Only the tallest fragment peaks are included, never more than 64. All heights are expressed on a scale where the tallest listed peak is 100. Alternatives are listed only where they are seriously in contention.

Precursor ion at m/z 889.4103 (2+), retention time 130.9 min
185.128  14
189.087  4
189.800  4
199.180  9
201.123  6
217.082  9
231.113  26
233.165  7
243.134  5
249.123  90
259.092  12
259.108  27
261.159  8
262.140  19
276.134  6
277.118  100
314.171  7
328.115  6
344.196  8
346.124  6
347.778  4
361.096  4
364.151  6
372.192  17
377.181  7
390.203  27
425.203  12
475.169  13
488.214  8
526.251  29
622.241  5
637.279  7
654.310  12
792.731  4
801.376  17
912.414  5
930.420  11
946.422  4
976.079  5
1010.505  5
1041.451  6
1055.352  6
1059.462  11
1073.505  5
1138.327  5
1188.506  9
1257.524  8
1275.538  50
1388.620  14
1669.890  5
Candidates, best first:
* EFLISEEEFQTYDK: firm, 99%
Modified residues: none
Chemical formula: C81H116N16O29
Mass error: -1.9 ppm
Explained intensity: 80%
Source protein: Succinate/fumarate oxidoreductase, iron-sulfur protein, putative (CT2041, Q8KAW0)
Location: 148-161
Protein's organism: Chlorobaculum tepidum
Fragment assignments: b2 = 277.118; a2 = 249.123; y10 = 1275.538; y4 = 526.251; b2-H2O = 259.108; b3 = 390.203; y2 = 262.140; y6 = 801.376; b3-H2O = 372.192; y11 = 1388.620; int SEEE = 475.169; int EE = 259.092; y3 = 425.203; y5 = 654.310; y8 = 1059.462; y7 = 930.420; y9 = 1188.506; int SE = 217.082; int FL = 261.159; y10-H2O = 1257.524; int FL-CO = 233.165; int FQT = 377.181; y5-NH3 = 637.279; int SEE = 346.124; y8-H2O = 1041.451; int SEE-H2O = 328.115; int FQ = 276.134; int IS = 201.123; y7-H2O = 912.414; int SE-CO = 189.087

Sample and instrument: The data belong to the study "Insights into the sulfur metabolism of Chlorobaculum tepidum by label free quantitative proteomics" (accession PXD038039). Species: Chlorobaculum tepidum TLS. Protease used: trypsin. Frag. method: HCD.